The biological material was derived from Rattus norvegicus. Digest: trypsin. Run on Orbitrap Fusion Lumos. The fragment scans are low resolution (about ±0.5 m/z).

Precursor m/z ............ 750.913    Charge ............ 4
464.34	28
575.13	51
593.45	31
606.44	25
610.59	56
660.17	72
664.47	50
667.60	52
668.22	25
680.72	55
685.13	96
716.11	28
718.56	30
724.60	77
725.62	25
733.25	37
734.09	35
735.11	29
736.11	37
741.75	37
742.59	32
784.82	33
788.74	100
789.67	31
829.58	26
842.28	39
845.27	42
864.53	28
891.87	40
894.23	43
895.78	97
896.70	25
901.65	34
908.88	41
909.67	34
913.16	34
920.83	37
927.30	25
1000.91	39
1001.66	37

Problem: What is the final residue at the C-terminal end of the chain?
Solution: That is arginine (R).

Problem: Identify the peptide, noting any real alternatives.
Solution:
#1 AAVC[Carbamidomethyl]TELKQPLTIQEVAPRPIGPQEVR (0.99)

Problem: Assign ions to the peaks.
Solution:
b11²⁺: 606.44
y13²⁺: 724.60
y14²⁺: 788.74
b15²⁺: 842.28
y15²⁺: 845.27
b16²⁺: 891.87
y16²⁺ or y8: 895.78
y24³⁺: 920.83
b17²⁺: 927.30
y18²⁺: 1000.91
b9: 1001.66

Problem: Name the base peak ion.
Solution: m/z 788.74 is labelled y14²⁺, which refers to the last 14 residues (QEVAPRPIGPQEVR), charge 2+.